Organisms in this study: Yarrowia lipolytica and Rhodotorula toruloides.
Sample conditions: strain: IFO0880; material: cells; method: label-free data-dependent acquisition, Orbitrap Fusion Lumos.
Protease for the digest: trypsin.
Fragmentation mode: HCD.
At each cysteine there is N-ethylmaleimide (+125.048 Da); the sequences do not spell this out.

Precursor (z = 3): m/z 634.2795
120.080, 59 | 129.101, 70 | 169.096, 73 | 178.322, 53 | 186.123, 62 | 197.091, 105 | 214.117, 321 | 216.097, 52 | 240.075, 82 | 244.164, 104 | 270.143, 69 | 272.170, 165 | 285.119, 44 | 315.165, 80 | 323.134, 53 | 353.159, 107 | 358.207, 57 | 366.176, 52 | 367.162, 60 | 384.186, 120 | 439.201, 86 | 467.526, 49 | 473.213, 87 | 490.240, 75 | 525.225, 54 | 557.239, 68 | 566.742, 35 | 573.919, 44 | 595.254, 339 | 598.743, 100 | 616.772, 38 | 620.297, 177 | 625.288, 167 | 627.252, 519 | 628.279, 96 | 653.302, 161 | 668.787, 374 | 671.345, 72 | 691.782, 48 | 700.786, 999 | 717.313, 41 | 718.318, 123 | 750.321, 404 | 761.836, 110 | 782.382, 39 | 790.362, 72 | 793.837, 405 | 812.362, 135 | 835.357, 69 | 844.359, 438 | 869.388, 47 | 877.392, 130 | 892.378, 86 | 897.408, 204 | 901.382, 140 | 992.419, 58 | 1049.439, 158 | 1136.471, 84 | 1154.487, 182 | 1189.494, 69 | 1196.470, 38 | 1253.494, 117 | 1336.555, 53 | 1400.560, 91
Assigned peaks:
F immonium	120.08
a2	186.12
b2-17	197.09
b2	214.12
internal NT	216.10
y2	272.17
b3	315.17
b4-18	384.19
y6^2+	439.20
y3-17	473.21
y3	490.24
y8^2+	525.23
y9-64^2+	566.74
y10-64^2+	595.25
y9^2+	598.74
y10^2+	627.25
parent-18^3+	628.28
y4	653.30
y11-64^2+	668.79
y11-18^2+	691.78
y11^2+	700.79
y12-64^2+	718.32
y12^2+	750.32
y13-64^2+	761.84
y5	790.36
y13^2+	793.84
y14-64^2+	812.36
b8-17	835.36
y14^2+	844.36
y6	877.39
b9-17	892.38
y15^2+	901.38
y7	992.42
y8	1049.44
y10-64	1189.49
y9	1196.47
y10	1253.49
y11	1400.56
Interpretation: VNTSVFGM[Oxidation]GDSHYW[Dioxidation]PR
Confidence in the match: probable, 90%
Modifications: oxidation on M8 and dioxidation on W14
Formula: C83H117N23O27S
Precursor error: -2.3 ppm
Intensity explained: 76%
Backbone bonds with an ion: 14 of 15
Neutral mass: 1899.817 Da
Residues whose order the peaks leave open: P15-R16